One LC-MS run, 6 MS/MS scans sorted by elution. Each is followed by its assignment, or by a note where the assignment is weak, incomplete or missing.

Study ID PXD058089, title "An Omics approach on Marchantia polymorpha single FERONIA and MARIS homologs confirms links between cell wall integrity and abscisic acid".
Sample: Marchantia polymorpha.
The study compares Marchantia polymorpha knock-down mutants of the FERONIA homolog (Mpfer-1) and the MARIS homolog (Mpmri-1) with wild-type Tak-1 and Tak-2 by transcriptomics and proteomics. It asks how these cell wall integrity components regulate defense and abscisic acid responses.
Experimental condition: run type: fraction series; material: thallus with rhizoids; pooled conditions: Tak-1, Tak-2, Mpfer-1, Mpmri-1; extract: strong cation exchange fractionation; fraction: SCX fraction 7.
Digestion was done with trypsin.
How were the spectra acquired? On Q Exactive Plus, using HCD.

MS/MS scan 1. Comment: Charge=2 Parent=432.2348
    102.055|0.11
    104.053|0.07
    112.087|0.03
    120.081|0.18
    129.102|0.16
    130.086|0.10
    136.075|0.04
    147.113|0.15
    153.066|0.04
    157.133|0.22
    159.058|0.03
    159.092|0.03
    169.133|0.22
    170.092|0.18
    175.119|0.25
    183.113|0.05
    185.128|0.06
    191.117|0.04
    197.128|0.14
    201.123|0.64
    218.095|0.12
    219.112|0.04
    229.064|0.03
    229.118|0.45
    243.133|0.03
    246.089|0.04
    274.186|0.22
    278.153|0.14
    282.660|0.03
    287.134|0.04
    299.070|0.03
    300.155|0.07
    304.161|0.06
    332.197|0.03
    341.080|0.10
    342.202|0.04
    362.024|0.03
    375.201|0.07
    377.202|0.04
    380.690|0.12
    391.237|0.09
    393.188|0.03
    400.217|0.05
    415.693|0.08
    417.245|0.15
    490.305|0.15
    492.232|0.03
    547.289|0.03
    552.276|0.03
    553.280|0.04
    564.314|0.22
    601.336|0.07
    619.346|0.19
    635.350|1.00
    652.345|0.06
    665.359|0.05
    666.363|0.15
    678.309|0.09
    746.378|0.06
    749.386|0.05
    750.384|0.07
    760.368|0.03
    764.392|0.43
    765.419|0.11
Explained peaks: {"175.119": "y1+", "304.161": "y2+", "417.245": "y3+", "564.314": "y4+", "282.660": "y4++", "635.350": "y5+", "764.392": "y6+", "229.118": "b2+", "300.155": "b3+", "287.134": "y2-NH3+", "400.217": "y3-NH3+", "547.289": "y4-NH3+", "746.378": "y6-H2O+", "201.123": "a2+", "191.117": "int AF-CO", "219.112": "int AF", "243.133": "int LE", "332.197": "int AFL", "102.055": "imm. E", "112.087": "imm. R-NH3", "120.081": "imm. F"}
Rank 1: VEAFLER, probability 95%
Looks chimeric with: NMEVLMK, charge 2, m/z 432.72; its peaks: y1+ 147.113, b2+ 246.089, y2+ 278.153, y3+ 391.237, y4+ 490.305, y5+ 619.346, y6+ 750.384

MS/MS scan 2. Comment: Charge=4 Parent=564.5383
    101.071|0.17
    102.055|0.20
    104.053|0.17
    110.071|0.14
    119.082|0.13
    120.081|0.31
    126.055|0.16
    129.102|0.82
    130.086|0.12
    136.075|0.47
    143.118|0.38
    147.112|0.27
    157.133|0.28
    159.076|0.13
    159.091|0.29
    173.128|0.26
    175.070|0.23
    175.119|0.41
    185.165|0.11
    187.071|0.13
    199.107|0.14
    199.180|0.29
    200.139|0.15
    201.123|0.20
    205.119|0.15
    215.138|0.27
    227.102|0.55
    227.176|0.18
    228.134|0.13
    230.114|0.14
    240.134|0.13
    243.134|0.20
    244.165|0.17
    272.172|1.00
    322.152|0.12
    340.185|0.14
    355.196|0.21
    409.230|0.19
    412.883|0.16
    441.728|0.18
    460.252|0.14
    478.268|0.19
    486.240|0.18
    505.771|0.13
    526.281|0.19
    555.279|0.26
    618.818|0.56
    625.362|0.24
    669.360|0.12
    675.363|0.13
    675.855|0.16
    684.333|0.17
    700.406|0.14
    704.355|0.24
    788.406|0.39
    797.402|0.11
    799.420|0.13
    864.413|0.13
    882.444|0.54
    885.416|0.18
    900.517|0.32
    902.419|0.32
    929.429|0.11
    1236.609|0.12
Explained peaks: {"175.119": "y1+", "409.230": "y3+", "205.119": "y3++", "684.333": "y6+", "882.444": "y8+", "441.728": "y8++", "505.771": "y9++", "618.818": "y11++", "412.883": "y11+++", "675.363": "y12++", "788.406": "y14++", "864.413": "b17-H2O++", "175.070": "a2+", "340.185": "int PEL", "355.196": "int PEK", "478.268": "int PPPSV", "102.055": "imm. E", "110.071": "imm. H"}
Rank 1: DSPPPSVPELPEKPTSSTPHR, probability 90%

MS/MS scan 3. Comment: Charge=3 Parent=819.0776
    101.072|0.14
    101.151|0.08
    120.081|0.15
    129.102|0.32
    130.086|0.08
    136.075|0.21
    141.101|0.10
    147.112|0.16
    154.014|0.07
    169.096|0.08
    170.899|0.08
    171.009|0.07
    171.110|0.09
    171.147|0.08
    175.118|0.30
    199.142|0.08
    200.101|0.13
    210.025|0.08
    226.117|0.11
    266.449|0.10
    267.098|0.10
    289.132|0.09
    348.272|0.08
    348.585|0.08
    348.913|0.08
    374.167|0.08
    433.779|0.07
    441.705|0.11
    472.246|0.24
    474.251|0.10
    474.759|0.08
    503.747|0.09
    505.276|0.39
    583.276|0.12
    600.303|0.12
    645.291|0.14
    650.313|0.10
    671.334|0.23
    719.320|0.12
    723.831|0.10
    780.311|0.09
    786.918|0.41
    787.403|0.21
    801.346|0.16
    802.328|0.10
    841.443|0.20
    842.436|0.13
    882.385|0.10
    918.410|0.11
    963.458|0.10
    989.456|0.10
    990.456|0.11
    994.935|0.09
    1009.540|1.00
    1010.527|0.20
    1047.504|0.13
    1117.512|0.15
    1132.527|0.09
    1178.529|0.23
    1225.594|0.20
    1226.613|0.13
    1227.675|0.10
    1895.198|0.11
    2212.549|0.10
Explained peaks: {"147.112": "y1+", "472.246": "y5+", "600.303": "y6+", "671.334": "y7+", "841.443": "y9+", "1009.540": "y11+", "505.276": "y11++", "1225.594": "y13+", "918.410": "b10+", "989.456": "b11+", "1117.512": "b12+", "723.831": "b15++", "129.102": "y1-H2O+", "130.086": "y1-NH3+", "583.276": "y6-NH3+", "650.313": "b14-H2O++", "101.072": "a2+", "226.117": "int GPA", "120.081": "imm. F", "990.456": "b11+ isotope"}
Rank 1: AGFKDGPASSAQLSEPAGLAQGPNGK, probability 90%

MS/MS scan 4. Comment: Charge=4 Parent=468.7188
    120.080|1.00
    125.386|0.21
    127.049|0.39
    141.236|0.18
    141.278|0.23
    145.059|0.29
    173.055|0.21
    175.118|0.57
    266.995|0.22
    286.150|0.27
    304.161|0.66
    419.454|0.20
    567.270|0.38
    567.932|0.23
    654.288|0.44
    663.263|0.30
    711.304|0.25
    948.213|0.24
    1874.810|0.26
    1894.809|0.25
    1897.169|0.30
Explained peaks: no assignments
Rank 1: no confident match

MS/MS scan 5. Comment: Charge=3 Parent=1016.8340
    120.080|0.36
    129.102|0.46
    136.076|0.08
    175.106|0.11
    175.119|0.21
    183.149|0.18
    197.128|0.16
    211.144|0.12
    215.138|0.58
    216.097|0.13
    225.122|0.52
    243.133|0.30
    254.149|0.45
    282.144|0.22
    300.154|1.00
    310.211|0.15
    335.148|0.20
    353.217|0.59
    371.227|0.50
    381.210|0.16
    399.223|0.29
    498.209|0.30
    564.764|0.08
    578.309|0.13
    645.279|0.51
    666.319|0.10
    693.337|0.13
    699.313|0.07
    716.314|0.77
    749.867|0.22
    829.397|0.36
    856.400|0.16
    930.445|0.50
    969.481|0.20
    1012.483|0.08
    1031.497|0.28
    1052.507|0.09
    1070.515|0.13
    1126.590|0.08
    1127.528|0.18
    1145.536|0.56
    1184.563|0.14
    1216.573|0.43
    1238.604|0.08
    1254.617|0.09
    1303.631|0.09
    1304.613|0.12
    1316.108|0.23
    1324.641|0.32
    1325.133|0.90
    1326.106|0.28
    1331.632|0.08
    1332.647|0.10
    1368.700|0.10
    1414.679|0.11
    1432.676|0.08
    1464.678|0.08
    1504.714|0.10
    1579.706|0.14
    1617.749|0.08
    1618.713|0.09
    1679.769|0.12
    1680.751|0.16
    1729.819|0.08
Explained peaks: no assignments
Rank 1: unknown

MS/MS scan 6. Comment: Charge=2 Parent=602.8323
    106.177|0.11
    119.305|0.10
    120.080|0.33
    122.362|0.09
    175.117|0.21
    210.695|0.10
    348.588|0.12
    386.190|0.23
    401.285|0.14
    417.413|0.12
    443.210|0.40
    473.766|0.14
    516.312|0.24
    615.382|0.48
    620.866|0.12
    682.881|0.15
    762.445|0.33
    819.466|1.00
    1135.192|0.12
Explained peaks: no assignments
Rank 1: no confident match